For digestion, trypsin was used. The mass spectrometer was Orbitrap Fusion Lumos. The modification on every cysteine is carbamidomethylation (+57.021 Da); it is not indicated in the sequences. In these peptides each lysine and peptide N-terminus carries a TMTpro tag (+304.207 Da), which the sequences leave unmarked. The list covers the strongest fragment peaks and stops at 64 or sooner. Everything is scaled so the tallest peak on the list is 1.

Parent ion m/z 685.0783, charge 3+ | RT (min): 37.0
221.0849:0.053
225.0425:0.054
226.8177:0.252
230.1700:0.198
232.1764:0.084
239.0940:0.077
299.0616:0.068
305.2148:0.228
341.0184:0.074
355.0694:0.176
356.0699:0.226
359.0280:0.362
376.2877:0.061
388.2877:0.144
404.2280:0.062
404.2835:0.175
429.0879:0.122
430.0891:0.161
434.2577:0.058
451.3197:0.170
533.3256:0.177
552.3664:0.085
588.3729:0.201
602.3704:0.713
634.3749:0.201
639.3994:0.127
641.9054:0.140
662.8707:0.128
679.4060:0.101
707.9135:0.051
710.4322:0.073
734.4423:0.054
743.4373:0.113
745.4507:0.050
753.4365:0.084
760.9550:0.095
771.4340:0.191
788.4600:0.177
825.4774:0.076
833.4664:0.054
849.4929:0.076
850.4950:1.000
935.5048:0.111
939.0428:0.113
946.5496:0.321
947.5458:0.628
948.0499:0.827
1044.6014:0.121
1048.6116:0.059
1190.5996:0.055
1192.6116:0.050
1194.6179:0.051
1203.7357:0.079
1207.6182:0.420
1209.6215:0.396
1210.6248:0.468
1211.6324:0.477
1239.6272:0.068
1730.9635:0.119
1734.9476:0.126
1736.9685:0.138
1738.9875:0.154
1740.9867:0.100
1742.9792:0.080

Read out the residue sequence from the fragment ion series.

The 3+ precursor at m/z 685.0783 corresponds to a neutral mass of 2052.213 Da.

y series from the C-terminal end, starting value H2O + H+ (19.018):
y1 451.3197: +432.3019 = K(+304.21)
y2 552.3664: +101.0467 = T
y3 639.3994: +87.0330 = S
y4 753.4365: +114.0371 = N
y5 850.4950: +97.0585 = P
Spacing between the final y ion and MH+: 1202.73 = a gap (residues unknown)

Starting from a proton (1.007), the b series reads from the N-terminus:
b1 404.2835: +403.2762 = V with the terminal +304.21
b2 533.3256: +129.0421 = E
b3 634.3749: +101.0493 = T
b4 771.4340: +137.0591 = H
b5 1203.7357: +432.3017 = K(+304.21)

The matched peptide reads VETHKPNSTK and has a calculated mass of 2052.215 Da.

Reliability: 0.99
Identified fragments: {"y1": 451.3197, "y2": 552.3664, "y3": 639.3994, "y4": 753.4365, "y5": 850.4950, "y6 2+": 641.9054, "y7 2+": 710.4322, "y8 2+": 760.9550, "y9 2+": 825.4774, "b1": 404.2835, "b2": 533.3256, "b3": 634.3749, "b4": 771.4340, "b5": 1203.7357, "b5 2+": 602.3704, "b7 2+": 707.9135, "y5-NH3": 833.4664, "a1": 376.2877, "a4": 743.4373, "precursor-NH3 3+": 679.4060, "cleaved tag": 305.2148}